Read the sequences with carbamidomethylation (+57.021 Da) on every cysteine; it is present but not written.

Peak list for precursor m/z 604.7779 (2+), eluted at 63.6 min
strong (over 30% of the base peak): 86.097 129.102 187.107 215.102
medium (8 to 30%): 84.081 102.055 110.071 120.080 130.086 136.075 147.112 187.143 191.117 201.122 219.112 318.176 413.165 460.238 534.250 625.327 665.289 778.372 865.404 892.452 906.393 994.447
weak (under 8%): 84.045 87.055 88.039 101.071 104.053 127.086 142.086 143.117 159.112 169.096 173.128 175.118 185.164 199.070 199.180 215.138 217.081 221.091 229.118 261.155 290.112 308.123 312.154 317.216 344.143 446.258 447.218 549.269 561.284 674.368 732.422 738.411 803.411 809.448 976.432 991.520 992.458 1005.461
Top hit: DVESLMSEGNK (confidence 99%)
Modified residues: none
Elemental formula: C48H81N13O21S
Precursor mass error: +1.8 ppm
Explained intensity: 62%
Backbone bonds with an ion: 9 of 10
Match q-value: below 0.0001
Source protein: Kinesin family member 13B (KIF13B, A0A671XLT9)
Position in protein: 201-211
Organism: Sparus aurata
Precursor neutral mass: 1207.541 Da
Order not fixed by the main ion series: D1-V2
Annotated peaks: 84.05 [imm(E-H2O)], 84.08 [imm(K-NH3)], 86.10 [imm(L/I)], 87.06 [imm(N)], 88.04 [a1], 102.06 [imm(E)], 104.05 [imm(M)], 129.10 [y1-H2O], 130.09 [y1-NH3], 147.11 [y1], 173.13 [internal SL-CO], 187.11 [a2], 199.07 [internal ES-H2O], 201.12 [internal SL], 215.10 [b2], 217.08 [internal ES], 229.12 [internal VE], 261.16 [y2], 318.18 [y3], 344.14 [b3], 413.17 [b4-H2O], 447.22 [y4], 534.25 [y5], 665.29 [y6], 778.37 [y7], 865.40 [y8], 976.43 [y9-H2O], 994.45 [y9]

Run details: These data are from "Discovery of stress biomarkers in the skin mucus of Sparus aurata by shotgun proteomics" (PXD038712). Species of origin: Sparus aurata. The peptides result from digestion with trypsin. Note that the instrument was Q Exactive.